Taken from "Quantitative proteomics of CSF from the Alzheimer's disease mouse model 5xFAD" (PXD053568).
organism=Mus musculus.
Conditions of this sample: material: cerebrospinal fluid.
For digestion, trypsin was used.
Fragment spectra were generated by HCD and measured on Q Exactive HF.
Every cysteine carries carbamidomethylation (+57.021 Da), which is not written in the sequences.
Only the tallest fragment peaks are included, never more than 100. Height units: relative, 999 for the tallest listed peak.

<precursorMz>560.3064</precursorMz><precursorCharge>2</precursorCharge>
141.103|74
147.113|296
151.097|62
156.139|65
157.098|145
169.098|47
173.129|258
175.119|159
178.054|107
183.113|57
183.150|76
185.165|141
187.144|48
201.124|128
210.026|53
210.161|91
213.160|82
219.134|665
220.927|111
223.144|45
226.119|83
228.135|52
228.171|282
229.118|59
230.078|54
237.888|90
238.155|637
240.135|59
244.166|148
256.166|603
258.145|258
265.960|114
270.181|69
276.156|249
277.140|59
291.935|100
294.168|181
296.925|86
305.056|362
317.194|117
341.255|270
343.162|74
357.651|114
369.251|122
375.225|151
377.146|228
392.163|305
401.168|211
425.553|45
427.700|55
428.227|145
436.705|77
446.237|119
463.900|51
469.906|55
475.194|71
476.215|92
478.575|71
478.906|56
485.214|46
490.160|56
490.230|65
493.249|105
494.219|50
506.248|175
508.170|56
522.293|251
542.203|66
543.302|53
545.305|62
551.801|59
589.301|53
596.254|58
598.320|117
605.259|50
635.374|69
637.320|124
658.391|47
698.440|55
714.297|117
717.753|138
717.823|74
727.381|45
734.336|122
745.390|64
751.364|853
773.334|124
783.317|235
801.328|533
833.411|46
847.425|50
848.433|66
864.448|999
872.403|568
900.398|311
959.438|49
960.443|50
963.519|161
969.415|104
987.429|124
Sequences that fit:
#1 [+27.9949]-KVINDFVEK - strong, 90%
Mods: formylation on the N-terminus
Monoisotopic mass: 1118.5972 Da
Error: +1.0 ppm
Intensity explained: 41%
Cleavages seen: 8 of 8
Peak annotations: 147.113 [y1]; 157.098 [b1]; 228.171 [a2]; 238.155 [b2-18]; 256.166 [b2]; 258.145 [y2-18]; 276.156 [y2]; 341.255 [a3]; 343.162 [int(IND)]; 369.251 [b3]; 375.225 [y3]; 377.146 [int(NDF)]; 476.215 [int(NDFV)]; 490.230 [int(INDF)]; 522.293 [y4]; 598.320 [b5]; 637.320 [y5]; 727.381 [b6-18]; 734.336 [y6-17]; 745.390 [b6]; 751.364 [y6]; 847.425 [y7-17]; 864.448 [y7]; 963.519 [y8]